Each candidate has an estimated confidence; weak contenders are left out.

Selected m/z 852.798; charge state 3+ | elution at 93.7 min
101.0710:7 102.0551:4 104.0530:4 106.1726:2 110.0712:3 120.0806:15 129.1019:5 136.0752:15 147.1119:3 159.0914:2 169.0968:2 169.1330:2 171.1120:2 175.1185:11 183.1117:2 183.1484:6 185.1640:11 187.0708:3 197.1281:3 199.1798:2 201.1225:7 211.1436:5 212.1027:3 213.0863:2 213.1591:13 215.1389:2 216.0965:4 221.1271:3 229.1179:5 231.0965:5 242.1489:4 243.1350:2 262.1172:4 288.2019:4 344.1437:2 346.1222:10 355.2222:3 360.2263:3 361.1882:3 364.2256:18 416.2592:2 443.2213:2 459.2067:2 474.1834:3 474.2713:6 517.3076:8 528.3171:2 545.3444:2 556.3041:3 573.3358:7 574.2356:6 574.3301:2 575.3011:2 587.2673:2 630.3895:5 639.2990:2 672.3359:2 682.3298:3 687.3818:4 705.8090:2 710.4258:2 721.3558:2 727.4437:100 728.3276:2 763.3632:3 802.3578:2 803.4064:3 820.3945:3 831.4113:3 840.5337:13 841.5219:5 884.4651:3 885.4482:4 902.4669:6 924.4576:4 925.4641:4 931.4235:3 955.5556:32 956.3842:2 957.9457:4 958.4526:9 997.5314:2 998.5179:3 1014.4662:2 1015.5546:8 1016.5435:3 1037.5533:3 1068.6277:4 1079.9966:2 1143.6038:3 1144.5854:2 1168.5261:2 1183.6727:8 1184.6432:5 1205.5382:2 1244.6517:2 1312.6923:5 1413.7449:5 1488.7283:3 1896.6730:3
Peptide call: VLFNVNSQLQTEDIDIPLTQIR - confident, 99%
Calculated monoisotopic mass: 2555.3595 Da
Share of listed intensity explained: 73%
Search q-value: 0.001
Species: Marchantia polymorpha
Observed mass: 2555.372 Da
Assignments: 101.0710 (imm Q), 102.0551 (imm E), 120.0806 (imm F), 175.1185 (y1), 183.1484 (internal IP-CO), 185.1640 (a2), 197.1281 (internal LT-H2O), 201.1225 (internal DI-CO), 211.1436 (internal IP), 213.0863 (internal TE-H2O), 213.1591 (b2), 215.1389 (internal LT), 216.0965 (internal SQ), 229.1179 (internal DI), 231.0965 (internal TE), 242.1489 (internal QL), 262.1172 (internal FN), 288.2019 (y2), 344.1437 (internal DID), 346.1222 (internal TED), 355.2222 (y6-H2O++), 360.2263 (b3), 361.1882 (internal FNV), 364.2256 (y6++), 416.2592 (y3), 443.2213 (internal NSQL), 459.2067 (internal TEDI), 474.1834 (internal QTED), 474.2713 (b4), 517.3076 (y4), 545.3444 (a5), 556.3041 (b5-NH3), 573.3358 (b5), 630.3895 (y5), 687.3818 (b6), 710.4258 (y6-NH3), 727.4437 (y6), 840.5337 (y7), 884.4651 (b8-H2O), 885.4482 (b8-NH3), 902.4669 (b8), 955.5556 (y8), 997.5314 (b9-H2O), 998.5179 (b9-NH3), 1015.5546 (b9), 1068.6277 (y9), 1143.6038 (b10), 1183.6727 (y10), 1244.6517 (b11), 1312.6923 (y11), 1413.7449 (y12), 1488.7283 (b13)

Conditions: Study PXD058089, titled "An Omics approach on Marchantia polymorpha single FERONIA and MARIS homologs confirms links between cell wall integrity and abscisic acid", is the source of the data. Species: Marchantia polymorpha. The study compares Marchantia polymorpha knock-down mutants of the FERONIA homolog (Mpfer-1) and the MARIS homolog (Mpmri-1) with wild-type Tak-1 and Tak-2 by transcriptomics and proteomics. It asks how these cell wall integrity components regulate defense and abscisic acid responses. Thalli with rhizoids ground, urea/DTT extraction, chloroform-methanol precipitation, trypsin digest; pooled library SCX StageTip fractionation; EASY-nLC 1200 C18 nanoLC, Q Exactive Plus, data-dependent Top15 HCD. The protease used was trypsin. Instrument and fragmentation method: Q Exactive Plus, HCD.